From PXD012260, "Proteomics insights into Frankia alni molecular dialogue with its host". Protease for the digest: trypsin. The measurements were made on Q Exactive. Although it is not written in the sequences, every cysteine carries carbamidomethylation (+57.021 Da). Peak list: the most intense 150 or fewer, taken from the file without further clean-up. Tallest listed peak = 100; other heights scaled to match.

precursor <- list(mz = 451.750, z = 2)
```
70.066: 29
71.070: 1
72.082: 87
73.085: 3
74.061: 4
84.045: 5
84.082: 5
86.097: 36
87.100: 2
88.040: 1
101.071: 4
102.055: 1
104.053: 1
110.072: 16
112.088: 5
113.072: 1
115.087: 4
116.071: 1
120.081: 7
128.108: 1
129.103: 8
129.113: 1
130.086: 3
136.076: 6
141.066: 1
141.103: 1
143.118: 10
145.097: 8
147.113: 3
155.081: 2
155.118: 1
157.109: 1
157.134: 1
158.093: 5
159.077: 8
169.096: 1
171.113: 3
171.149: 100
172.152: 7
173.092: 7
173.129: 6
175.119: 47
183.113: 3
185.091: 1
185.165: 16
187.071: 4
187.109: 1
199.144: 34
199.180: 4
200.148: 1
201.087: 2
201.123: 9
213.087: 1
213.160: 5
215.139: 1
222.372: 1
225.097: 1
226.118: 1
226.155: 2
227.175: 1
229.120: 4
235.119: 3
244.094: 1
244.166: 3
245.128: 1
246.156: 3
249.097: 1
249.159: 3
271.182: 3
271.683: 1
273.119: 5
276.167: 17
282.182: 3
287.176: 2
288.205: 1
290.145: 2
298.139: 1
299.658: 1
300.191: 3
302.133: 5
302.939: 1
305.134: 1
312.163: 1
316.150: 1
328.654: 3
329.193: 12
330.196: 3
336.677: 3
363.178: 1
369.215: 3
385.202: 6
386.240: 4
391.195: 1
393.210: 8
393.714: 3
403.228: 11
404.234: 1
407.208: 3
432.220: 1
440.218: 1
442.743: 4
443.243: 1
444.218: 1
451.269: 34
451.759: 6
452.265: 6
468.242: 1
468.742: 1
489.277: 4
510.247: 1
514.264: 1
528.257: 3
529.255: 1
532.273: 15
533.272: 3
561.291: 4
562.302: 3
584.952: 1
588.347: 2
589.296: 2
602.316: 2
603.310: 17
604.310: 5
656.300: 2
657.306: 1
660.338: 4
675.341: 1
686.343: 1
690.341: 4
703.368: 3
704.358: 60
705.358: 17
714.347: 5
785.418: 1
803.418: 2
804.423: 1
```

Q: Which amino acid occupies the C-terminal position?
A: It is arginine (R).

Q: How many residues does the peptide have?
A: 8 residues in total.

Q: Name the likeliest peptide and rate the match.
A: VVTAEIDR
Probability: 99%

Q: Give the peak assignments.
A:
171.149	a2
72.082	Imm-V
704.358	y6
175.119	y1
86.097	Imm-L/I
199.144	b2
705.358	y6 isotope
603.310	y5
532.273	y4
403.228	y3
201.123	internal-VT
393.210	y7-H2O^2+
145.097	internal-TA-CO
173.092	internal-TA
172.152	a2 isotope
173.129	internal-VT-CO
302.133	internal-TAE
604.310	y5 isotope
84.045	Imm-E-H2O
112.088	Imm-R-NH3
273.119	y2-NH3
158.093	y1-NH3
74.061	Imm-T
442.743	parent-H2O^2+
229.120	internal-ID
533.272	y4 isotope
282.182	b3-H2O
73.085	Imm-V isotope
393.714	y7-H2O^2+ isotope
300.191	b3
183.113	internal-VT-H2O
155.081	internal-TA-H2O
290.145	y2
87.100	Imm-L/I isotope
803.418	y7
201.087	internal-AE
686.343	y6-H2O
129.113	Imm-R
200.148	b2 isotope
102.055	Imm-E
443.243	parent-H2O^2+ isotope
804.423	y7 isotope
157.109	y1-H2O
514.264	y4-H2O
785.418	y7-H2O
404.234	y3 isotope
88.040	Imm-D

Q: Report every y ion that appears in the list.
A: y1, y2, y3, y4, y5, y6 and y7.

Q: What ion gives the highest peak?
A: m/z 171.149 is a2: the first 2 residues (VV), charge 1+, minus CO.

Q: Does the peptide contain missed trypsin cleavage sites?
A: It has none.

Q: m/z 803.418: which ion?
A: m/z 803.418 is identified as y7, representing the last 7 residues (VTAEIDR), charge 1+.